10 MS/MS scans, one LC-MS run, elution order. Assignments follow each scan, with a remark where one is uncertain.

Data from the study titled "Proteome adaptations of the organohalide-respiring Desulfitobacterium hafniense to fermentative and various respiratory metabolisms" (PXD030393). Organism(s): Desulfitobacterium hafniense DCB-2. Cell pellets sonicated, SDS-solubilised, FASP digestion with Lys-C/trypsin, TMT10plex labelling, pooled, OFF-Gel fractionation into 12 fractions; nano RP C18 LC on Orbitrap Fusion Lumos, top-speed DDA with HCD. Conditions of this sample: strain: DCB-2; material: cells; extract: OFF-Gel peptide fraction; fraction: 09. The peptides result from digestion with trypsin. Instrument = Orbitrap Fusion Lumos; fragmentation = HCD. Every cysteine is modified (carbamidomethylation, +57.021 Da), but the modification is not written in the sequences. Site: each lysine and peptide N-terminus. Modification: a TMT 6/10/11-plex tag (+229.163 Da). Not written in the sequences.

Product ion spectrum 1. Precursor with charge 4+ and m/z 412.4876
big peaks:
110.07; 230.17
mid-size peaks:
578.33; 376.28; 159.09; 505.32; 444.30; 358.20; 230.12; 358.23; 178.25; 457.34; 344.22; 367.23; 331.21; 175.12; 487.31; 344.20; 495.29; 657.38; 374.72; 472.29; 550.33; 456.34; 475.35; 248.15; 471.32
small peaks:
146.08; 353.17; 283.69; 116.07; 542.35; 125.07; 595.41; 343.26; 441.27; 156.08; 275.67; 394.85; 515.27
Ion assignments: y1 (376.28); y2 (505.32); b1 (344.22); b2 (441.27); b3 (578.33); b4++ (358.20); b6++ (515.27); y2-H2O (487.31); a3 (550.33); H immonium (110.07); W immonium (159.09); cleaved tag (230.17)
Peptide call: NPHHWQLEK, 99%
Mass error: +7.2 ppm | Share of listed intensity explained: 51% | Backbone bonds with an ion: 7 of 8 | Source protein: Carbamoyl phosphate synthase small chain (carA, B8G1H0)

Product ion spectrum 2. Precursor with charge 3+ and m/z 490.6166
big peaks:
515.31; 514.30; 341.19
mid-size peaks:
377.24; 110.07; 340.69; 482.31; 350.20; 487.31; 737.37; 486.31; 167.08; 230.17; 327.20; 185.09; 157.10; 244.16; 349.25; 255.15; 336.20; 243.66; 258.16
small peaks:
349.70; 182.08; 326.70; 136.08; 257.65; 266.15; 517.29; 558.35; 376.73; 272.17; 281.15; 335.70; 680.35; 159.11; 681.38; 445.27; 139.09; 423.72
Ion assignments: b2 (445.27); b3 (558.35); H immonium (110.07); cleaved tag (230.17)
Peptide call: TNLIHLTESGR, 40% / AESYGHIPLPR picked at isotope +1, 10% / something else, 50%

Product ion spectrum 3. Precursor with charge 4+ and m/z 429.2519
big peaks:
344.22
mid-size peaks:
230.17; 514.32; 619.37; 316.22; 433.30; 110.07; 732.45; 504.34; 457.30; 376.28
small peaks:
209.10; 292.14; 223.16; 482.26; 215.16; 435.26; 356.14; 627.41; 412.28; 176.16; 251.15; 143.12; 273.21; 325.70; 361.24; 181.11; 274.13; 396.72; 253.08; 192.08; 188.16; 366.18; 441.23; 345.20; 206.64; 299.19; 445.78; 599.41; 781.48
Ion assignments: y1 (376.28); y2 (433.30); y3 (504.34); y4 (619.37); y5 (732.45); y6++ (435.26); b1 (344.22); b2 (457.30); b3 (514.32); b4 (627.41); b6-CH4SO (781.48); a1 (316.22); a4 (599.41); internal AH-CO (181.11); internal AH (209.10); internal HI-CO (223.16); internal HI (251.15); internal M[Oxidation]AH (356.14); internal HID (366.18); H immonium (110.07); cleaved tag (230.17)
Peptide call: NIGIM[Oxidation]AHIDAGK, 99%
Mass error: +7.9 ppm | Share of listed intensity explained: 85% | Backbone bonds with an ion: 10 of 11 | Source protein: Elongation factor G (fusA, B8G1W3)

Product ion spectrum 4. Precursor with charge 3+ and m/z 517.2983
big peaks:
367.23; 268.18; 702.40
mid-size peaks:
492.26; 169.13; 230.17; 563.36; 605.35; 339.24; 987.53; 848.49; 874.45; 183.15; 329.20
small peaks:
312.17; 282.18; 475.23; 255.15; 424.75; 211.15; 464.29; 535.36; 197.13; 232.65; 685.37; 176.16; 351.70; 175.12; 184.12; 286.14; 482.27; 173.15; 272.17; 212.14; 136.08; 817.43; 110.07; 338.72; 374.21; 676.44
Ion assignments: y1 (175.12); y2 (272.17); y3 (329.20); y4 (492.26); y5 (605.35); y6 (702.40); y6++ (351.70); y7 (817.43); y8 (874.45); y9 (987.53); b1 (367.23); b1++ (184.12); b2 (464.29); b2++ (232.65); b3 (563.36); b3++ (282.18); b4 (676.44); b4++ (338.72); b6 (848.49); b6++ (424.75); y2-NH3 (255.15); y3-NH3 (312.17); y4-NH3 (475.23); y6-NH3 (685.37); a1 (339.24); a3 (535.36); internal PV-CO (169.13); internal PL-CO (183.15); internal PV (197.13); internal PL (211.15); internal LGD (286.14); internal PLY (374.21); internal PVLGD (482.27); H immonium (110.07); Y immonium (136.08); cleaved tag (230.17)
Peptide call: HPVLGDPLYGPR, 99%
Mass error: +7.4 ppm | Share of listed intensity explained: 83% | Backbone bonds with an ion: 11 of 11 | Source protein: Pseudouridine synthase (Dhaf_4022, B8FT16)

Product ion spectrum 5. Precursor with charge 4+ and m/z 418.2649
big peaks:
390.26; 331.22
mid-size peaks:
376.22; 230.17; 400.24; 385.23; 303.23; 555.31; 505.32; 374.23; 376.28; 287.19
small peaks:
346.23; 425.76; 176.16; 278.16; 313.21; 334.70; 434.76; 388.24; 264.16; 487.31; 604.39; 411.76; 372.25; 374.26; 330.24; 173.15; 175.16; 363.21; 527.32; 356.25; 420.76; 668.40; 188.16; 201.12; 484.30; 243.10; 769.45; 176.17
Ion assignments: y1 (376.28); y2 (505.32); y3 (604.39); b1 (331.22); b3 (555.31); b3++ (278.16); b4 (668.40); b4++ (334.70); b5 (769.45); b5++ (385.23); b6++ (434.76); b7++ (484.30); y2-H2O (487.31); b2-H2O (400.24); b5-H2O++ (376.22); b6-H2O++ (425.76); a1 (303.23); a2 (390.26); a3 (527.32); internal TV (201.12); cleaved tag (230.17)
Peptide call: TSHITVVVVEK, 99%
Mass error: +7.5 ppm | Share of listed intensity explained: 81% | Backbone bonds with an ion: 9 of 10 | Source protein: Large ribosomal subunit protein uL22 (rplV, B8G1X1)

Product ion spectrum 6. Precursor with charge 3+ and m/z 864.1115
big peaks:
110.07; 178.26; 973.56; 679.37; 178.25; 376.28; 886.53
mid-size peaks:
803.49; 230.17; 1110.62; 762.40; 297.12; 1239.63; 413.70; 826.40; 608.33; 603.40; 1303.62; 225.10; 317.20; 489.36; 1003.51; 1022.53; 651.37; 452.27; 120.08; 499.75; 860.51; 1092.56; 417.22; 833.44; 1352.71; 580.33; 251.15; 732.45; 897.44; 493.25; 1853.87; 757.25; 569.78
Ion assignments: y1 (376.28); y2 (489.36); y3 (603.40); y4 (732.45); y5 (803.49); b1 (317.20); b3 (608.33); b4 (679.37); b5 (826.40); b6 (897.44); b10 (1303.62); y6-CH4SO (886.53); y7-CH4SO (973.56); y8-CH4SO (1110.62); b5-CH4SO (762.40); b6-CH4SO (833.44); b9-CH4SO (1092.56); b10-CH4SO (1239.63); b11-CH4SO (1352.71); a2 (452.27); a3 (580.33); a4 (651.37); internal HS (225.10); internal LH (251.15); H immonium (110.07); F immonium (120.08); cleaved tag (230.17)
Peptide call: SYQAM[Oxidation]ATSAFLHSM[Oxidation]AENLK, 99%
Mass error: +5.9 ppm | Share of listed intensity explained: 71% | Backbone bonds with an ion: 11 of 18 | Source protein: Sigma54 specific transcriptional regulator, Fis family (Dhaf_1361, B8G299)

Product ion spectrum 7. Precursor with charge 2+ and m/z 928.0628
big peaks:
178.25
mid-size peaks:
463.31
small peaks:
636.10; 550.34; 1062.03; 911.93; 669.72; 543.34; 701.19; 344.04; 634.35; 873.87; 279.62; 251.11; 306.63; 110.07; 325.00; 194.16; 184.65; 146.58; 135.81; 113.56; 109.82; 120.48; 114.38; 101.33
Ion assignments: y2 (463.31); y3 (550.34); b3 (543.34); H immonium (110.07)
Peptide call: IAEIQTVIAHSSK, 90%
Mass error: +7.0 ppm | Share of listed intensity explained: 12% | Backbone bonds with an ion: 3 of 12 | Source protein: Heat-inducible transcription repressor HrcA (hrcA, B8FUN6)

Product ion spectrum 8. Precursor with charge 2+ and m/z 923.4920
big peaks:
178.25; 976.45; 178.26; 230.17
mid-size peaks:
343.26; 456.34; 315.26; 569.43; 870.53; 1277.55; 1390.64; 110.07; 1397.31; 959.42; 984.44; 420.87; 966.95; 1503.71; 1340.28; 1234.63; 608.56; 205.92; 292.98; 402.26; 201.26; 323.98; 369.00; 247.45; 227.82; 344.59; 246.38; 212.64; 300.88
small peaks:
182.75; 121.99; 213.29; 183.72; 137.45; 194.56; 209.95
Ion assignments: y8 (976.45); y10 (1277.55); y11 (1390.64); b1 (343.26); b2 (456.34); b3 (569.43); b5 (870.53); y8-NH3 (959.42); a1 (315.26); H immonium (110.07); cleaved tag (230.17)
Peptide call: IILWDGYCGVHQR, 90%
Mass error: +7.4 ppm | Share of listed intensity explained: 45% | Backbone bonds with an ion: 4 of 12 | Source protein: Quinolinate synthase (nadA, B8FY93)

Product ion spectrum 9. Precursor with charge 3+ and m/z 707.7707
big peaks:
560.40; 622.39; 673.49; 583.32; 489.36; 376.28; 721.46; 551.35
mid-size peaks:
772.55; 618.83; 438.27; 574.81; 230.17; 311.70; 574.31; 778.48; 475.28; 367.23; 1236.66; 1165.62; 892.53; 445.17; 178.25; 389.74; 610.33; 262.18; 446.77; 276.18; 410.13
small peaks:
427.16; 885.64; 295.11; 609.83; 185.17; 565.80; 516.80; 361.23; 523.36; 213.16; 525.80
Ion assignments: y1 (376.28); y2 (489.36); y3 (560.40); y4 (673.49); y5 (772.55); y6 (885.64); b1 (367.23); b2 (438.27); b3 (551.35); b3++ (276.18); b4 (622.39); b4++ (311.70); b5 (721.46); b5++ (361.23); b6 (778.48); b6++ (389.74); b7 (892.53); b7++ (446.77); b8++ (475.28); b9++ (525.80); b10 (1165.62); b10++ (583.32); b11 (1236.66); b11++ (618.83); b9-H2O++ (516.80); b10-H2O++ (574.31); b10-NH3++ (574.81); b11-H2O++ (609.83); b11-NH3++ (610.33); a3 (523.36); internal LV-CO (185.17); internal LV (213.16); cleaved tag (230.17)
Peptide call: HAIAVGNGTDALVIALK, 99%
Mass error: +8.5 ppm | Share of listed intensity explained: 94% | Backbone bonds with an ion: 16 of 16 | Source protein: Glutamine--scyllo-inositol transaminase (Dhaf_4493, B8FWJ6)

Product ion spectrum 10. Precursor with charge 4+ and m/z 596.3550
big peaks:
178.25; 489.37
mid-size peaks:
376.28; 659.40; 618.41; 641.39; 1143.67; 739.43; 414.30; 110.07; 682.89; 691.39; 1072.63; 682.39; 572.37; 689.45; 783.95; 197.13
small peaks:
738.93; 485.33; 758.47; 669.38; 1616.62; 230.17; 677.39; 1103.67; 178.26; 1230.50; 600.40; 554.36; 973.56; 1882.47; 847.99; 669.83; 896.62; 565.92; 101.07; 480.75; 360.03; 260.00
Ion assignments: y1 (376.28); y2 (489.37); y3 (618.41); y4 (689.45); b2 (414.30); b3 (485.33); b4 (572.37); b5 (659.40); b6 (758.47); b8 (973.56); b9 (1072.63); b10 (1143.67); b12++ (691.39); y3-H2O (600.40); b4-H2O (554.36); b5-H2O (641.39); b12-H2O++ (682.39); b12-NH3++ (682.89); b13-H2O++ (738.93); b13-NH3++ (739.43); Q immonium (101.07); H immonium (110.07); cleaved tag (230.17)
Peptide call: AIASSVQSVAHTIAQAELK, 99%
Mass error: +9.4 ppm | Share of listed intensity explained: 62% | Backbone bonds with an ion: 13 of 18 | Source protein: FMN-binding domain protein (Dhaf_0738, B8FW16)